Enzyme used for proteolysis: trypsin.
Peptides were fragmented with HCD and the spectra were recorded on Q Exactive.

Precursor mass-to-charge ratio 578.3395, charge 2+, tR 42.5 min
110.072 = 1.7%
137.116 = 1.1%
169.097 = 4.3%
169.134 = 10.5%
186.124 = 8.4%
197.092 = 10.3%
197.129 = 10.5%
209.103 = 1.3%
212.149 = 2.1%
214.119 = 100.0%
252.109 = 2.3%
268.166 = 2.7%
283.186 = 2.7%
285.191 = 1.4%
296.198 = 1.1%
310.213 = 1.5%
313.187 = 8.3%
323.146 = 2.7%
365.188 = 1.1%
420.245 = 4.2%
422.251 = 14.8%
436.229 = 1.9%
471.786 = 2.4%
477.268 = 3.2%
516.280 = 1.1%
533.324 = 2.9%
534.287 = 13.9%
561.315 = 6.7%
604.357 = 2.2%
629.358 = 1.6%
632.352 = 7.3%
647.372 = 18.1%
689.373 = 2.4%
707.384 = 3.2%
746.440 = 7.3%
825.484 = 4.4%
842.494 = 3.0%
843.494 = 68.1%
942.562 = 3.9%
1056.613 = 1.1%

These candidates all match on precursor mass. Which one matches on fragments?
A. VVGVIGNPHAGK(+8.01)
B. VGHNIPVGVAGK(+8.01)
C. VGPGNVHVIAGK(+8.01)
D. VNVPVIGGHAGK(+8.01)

Chosen: D (VNVPVIGGHAGK(+8.01)).

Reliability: confident
Marked peaks:
* 214.12 = b2
* 843.49 = y9
* 647.37 = y7
* 422.25 = y9 2+
* 534.29 = y6
* 169.13 = int(VP-CO)
* 197.13 = int(VP)
* 197.09 = b2-NH3
* 186.12 = a2
* 313.19 = b3
* 746.44 = y8
* 561.32 = int(PVIGGH)
* 420.25 = y4
* 942.56 = y10
* 477.27 = y5
* 323.15 = int(GGHA)
* 283.19 = y3
* 471.79 = y10 2+
* 252.11 = int(GGH)
* 212.15 = y2
* 110.07 = imm. H
* 310.21 = int(PVI)
* 285.19 = a3
* 209.10 = int(HA)
* 296.20 = int(VPV)
* 1056.61 = y11
* 137.12 = y1-H2O